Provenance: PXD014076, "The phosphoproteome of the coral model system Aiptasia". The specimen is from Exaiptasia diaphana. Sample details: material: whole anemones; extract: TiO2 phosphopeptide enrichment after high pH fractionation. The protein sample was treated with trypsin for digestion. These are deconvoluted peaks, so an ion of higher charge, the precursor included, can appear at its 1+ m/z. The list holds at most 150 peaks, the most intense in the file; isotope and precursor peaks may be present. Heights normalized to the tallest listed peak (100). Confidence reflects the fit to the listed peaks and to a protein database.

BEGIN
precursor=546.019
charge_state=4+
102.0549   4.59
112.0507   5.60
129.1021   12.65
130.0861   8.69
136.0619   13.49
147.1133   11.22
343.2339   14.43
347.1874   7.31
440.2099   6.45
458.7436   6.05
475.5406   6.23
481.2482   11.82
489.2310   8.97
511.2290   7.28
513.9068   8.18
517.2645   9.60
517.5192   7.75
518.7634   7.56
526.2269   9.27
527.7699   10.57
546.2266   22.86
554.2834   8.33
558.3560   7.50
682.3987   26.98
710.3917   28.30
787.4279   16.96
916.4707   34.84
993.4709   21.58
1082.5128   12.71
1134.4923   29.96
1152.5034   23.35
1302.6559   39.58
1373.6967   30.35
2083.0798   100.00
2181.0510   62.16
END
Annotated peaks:
y1: 147.1133
y3: 343.2339
y5: 558.3560
y7: 787.4279
y8: 916.4707
y8^2: 458.7436
y12: 1302.6559
y13: 1373.6967
b7^2: 440.2099
b9^2: 526.2269
b10: 1152.5034
y1-18: 129.1021
y1-17: 130.0861
b6-98: 710.3917
b10-18: 1134.4923
b10-98^2: 527.7699
parent: 2181.0510
immonium E: 102.0549
Candidates:
#1 KRENS(ph)IAGDTIEDNSKPVK	very strong
Mods: phosphorylation on S5 | Theoretical neutral mass: 2180.0474 Da | Protein match: Junctophilin (A0A913WU29) | Precursor neutral mass: 2180.047 Da